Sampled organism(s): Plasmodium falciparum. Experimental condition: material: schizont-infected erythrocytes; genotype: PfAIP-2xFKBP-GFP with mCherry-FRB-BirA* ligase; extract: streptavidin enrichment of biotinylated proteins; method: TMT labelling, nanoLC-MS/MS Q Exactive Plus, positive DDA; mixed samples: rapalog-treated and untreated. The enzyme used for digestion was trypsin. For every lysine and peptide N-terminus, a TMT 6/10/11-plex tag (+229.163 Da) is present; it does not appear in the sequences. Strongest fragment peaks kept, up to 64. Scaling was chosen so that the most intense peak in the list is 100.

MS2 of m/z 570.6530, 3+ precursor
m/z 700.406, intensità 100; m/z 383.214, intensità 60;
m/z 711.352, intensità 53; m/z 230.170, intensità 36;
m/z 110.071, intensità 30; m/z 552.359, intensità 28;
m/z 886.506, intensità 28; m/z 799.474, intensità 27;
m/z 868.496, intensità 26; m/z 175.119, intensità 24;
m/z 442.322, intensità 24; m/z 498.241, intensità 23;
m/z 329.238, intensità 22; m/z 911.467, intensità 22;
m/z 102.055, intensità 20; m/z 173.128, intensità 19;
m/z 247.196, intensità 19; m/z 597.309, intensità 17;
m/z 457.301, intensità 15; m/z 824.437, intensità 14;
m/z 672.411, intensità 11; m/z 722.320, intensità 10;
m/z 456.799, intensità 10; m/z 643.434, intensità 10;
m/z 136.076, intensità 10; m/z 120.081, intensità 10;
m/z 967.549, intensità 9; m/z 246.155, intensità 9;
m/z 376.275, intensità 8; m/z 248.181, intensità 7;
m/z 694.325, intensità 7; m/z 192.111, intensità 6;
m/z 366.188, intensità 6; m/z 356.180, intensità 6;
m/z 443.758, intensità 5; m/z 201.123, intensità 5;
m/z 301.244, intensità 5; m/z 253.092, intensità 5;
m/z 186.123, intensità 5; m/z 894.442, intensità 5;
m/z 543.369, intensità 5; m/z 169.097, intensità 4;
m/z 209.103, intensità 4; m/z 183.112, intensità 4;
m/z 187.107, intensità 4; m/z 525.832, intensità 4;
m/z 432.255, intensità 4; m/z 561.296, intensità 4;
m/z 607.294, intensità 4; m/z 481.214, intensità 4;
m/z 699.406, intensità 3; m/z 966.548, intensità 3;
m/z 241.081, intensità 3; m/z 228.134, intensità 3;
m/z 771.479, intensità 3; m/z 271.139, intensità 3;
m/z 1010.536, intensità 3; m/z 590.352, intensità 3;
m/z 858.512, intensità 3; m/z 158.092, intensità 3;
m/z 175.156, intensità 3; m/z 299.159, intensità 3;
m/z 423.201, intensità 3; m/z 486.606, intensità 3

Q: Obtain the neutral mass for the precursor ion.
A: Evaluating 3 × (m/z − 1.00728) gives 1708.937 Da.

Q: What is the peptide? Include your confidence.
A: VIEEVSINVDHAR
ID confidence: very strong

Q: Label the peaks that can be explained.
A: imm(E) = 102.055 | imm(H) = 110.071 | y_1-17 = 158.092 | int. VS-18 = 169.097 | int. SI-28 = 173.128 | y_1 = 175.119 | int. SI-18 = 183.112 | int. VS = 187.107 | y_3(2+) = 192.111 | int. SI = 201.123 | int. HA = 209.103 | int. IN = 228.134 | whole tag = 230.170 | y_2 = 246.155 | int. DH = 253.092 | y_5(2+) = 299.159 | a_1 = 301.244 | b_1 = 329.238 | y_6(2+) = 356.180 | y_3-17 = 366.188 | y_3 = 383.214 | int. VDHA = 423.201 | b_2 = 442.322 | y_4-17 = 481.214 | y_4 = 498.241 | a_3 = 543.369 | y_5 = 597.309 | a_4 = 672.411 | y_6-17 = 694.325 | b_4 = 700.406 | y_6 = 711.352 | a_5 = 771.479 | b_5 = 799.474 | y_7 = 824.437 | a_6 = 858.512 | b_6-18 = 868.496 | b_6 = 886.506 | y_8-17 = 894.442 | y_8 = 911.467 | y_9 = 1010.536